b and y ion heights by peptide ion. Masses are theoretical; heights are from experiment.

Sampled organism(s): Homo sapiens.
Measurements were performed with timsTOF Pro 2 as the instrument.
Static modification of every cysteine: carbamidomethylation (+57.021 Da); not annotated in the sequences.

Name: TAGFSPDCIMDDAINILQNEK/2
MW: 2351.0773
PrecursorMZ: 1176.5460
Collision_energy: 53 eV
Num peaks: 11
377.182 71 b4
464.214 67 b5
518.257 70 y4
631.341 34 y5
676.294 58 b7
858.468 50 y7
949.408 70 b9
1042.589 100 y9
1157.616 41 y10
1272.643 86 y11
1403.683 31 y12

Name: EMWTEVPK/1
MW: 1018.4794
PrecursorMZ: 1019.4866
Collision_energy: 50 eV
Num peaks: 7
447.170 99 b3
472.277 88 y4
548.217 69 b4
573.324 100 y5
677.260 90 b5
759.404 37 y6
776.328 85 b6

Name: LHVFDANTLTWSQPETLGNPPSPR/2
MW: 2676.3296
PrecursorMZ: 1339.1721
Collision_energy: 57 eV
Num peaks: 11
350.219 77 b3
497.287 6 b4
553.309 30 y5
612.314 100 b5
667.352 57 y6
683.351 39 b6
724.374 45 y7
797.394 72 b7
898.442 47 b8
938.505 53 y9
1164.601 66 y11

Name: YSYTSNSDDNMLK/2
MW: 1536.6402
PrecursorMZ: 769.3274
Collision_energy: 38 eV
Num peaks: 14
251.103 55 b2
391.237 34 y3
414.166 61 b3
505.280 43 y4
515.214 41 b4
620.307 32 y5
735.334 67 y6
822.366 11 y7
936.409 49 y8
1023.441 48 y9
1033.375 36 b9
1124.489 100 y10
1287.552 29 y11
1374.584 66 y12

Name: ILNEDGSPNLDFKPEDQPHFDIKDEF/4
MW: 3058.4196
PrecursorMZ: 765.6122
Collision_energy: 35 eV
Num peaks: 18
295.129 4 y2
538.251 35 y4
585.288 32 b5
651.335 35 y5
729.341 100 b7
766.362 31 y6
808.865 47 y13++
826.394 53 b8
913.430 32 y7
940.437 4 b9
946.447 33 y15++
956.950 42 b17++
1003.960 38 y16++
1050.489 39 y8
1147.540 31 y9
1166.050 35 y19++
1360.112 25 y23++
1417.133 42 y24++

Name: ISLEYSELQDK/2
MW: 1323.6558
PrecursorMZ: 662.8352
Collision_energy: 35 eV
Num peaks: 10
390.198 53 y3
503.282 53 y4
606.313 11 b5
632.325 33 y5
719.357 100 y6
822.388 43 b7
882.420 58 y7
1011.463 54 y8
1124.547 25 y9
1211.579 26 y10

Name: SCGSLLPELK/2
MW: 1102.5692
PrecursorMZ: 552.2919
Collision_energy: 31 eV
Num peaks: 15
248.070 15 b2
260.197 11 y2
305.091 24 b3
389.239 6 y3
392.123 26 b4
486.292 100 y4
505.208 11 b5
599.376 43 y5
618.292 13 b6
712.460 27 y6
715.344 8 b7
799.492 27 y7
844.387 7 b8
856.514 67 y8
1016.544 13 y9

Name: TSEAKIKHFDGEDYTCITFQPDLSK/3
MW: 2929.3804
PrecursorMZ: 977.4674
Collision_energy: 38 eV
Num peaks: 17
379.724 5 b7++
462.256 13 y4
468.245 46 y8++
559.309 51 y5
604.803 100 y10++
687.367 59 y6
834.436 27 y7
861.902 57 b15++
935.483 30 y8
941.917 26 b16++
944.917 24 y16++
998.459 70 b17++
1048.567 61 y9
1048.983 71 b18++
1157.595 54 b10
1186.547 37 b20++
1309.646 28 y11

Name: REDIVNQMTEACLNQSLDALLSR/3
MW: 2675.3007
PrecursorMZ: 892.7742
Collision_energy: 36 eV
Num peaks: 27
262.151 81 y2
375.235 76 y3
428.220 61 b7++
488.319 50 y4
514.262 30 b4
559.356 47 y5
613.330 99 b5
644.304 100 b11++
674.383 42 y6
695.361 74 y12++
724.319 61 b12++
727.373 29 b6
780.861 65 b13++
787.467 50 y7
795.401 6 y14++
855.432 30 b7
874.499 81 y8
901.912 53 b15++
945.428 73 b16++
986.472 45 b8
1002.558 6 y9
1087.520 90 b9
1116.601 53 y10
1216.563 42 b10
1389.715 33 y12
1447.630 25 b12
1460.753 6 y13

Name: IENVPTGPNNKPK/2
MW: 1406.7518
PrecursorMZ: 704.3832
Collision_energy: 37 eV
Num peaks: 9
357.177 61 b3
456.245 68 b4
697.399 49 y6
754.421 40 y7
855.468 25 y8
952.521 100 y9
1051.589 92 y10
1164.601 65 b11
1165.632 59 y11

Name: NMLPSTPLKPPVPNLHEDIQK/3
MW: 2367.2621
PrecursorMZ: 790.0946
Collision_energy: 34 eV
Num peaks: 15
246.091 43 b2
359.175 40 b3
503.282 44 y4
547.285 33 y9++
693.872 54 y12++
769.384 12 y6
862.988 59 y15++
913.512 45 y16++
933.501 36 b17++
957.028 29 y17++
1005.555 100 y18++
1062.097 48 y19++
1093.564 34 y9
1386.738 23 y12
1514.833 49 y13

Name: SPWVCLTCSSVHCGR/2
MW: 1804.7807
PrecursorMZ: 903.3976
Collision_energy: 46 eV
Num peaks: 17
371.171 76 b3
392.171 62 y3
470.240 39 b4
529.230 38 y4
628.298 61 y5
630.270 41 b5
715.330 42 y6
743.354 32 b6
802.362 68 y7
844.402 4 b7
962.393 41 y8
1004.433 51 b8
1063.441 23 y9
1176.525 28 y10
1178.497 23 b10
1336.556 100 y11
1435.624 30 y12